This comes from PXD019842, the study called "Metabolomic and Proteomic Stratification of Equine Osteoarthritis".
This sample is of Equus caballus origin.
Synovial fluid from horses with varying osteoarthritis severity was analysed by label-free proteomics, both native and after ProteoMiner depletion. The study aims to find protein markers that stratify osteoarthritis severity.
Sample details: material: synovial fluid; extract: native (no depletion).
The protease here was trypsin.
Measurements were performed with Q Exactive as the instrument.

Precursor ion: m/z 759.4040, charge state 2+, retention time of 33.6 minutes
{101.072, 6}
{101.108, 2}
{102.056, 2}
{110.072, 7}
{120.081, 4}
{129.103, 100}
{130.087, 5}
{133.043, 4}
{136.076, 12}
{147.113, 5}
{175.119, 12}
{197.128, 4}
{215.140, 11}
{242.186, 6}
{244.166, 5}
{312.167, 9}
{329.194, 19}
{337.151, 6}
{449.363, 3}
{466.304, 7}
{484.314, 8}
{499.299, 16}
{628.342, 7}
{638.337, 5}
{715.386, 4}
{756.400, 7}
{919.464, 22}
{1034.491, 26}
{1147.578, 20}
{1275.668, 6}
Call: ELKLDYQEGLPGR, firm
Elemental formula: C67H108N18O22
Monoisotopic mass: 1516.7886 Da
Error: +3.2 ppm
Share of listed intensity explained: 58%
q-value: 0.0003
Protein match: Inter-alpha-trypsin inhibitor heavy chain 4 (ITIH4, A0A3Q2H3F6)
Residues: 963-975
Order not fixed by the main ion series: E1-L2, G9-L10, P11-G12
Assigned peaks: 101.072 -> immonium Q, 101.108 -> immonium K, 102.056 -> a1, 136.076 -> immonium Y, 175.119 -> y1, 215.140 -> a2, 242.186 -> internal-LK, 312.167 -> y3-17, 329.194 -> y3, 466.304 -> b4-18, 484.314 -> b4, 499.299 -> y5, 628.342 -> y6, 638.337 -> y11^2, 756.400 -> y7, 919.464 -> y8, 1034.491 -> y9, 1147.578 -> y10, 1275.668 -> y11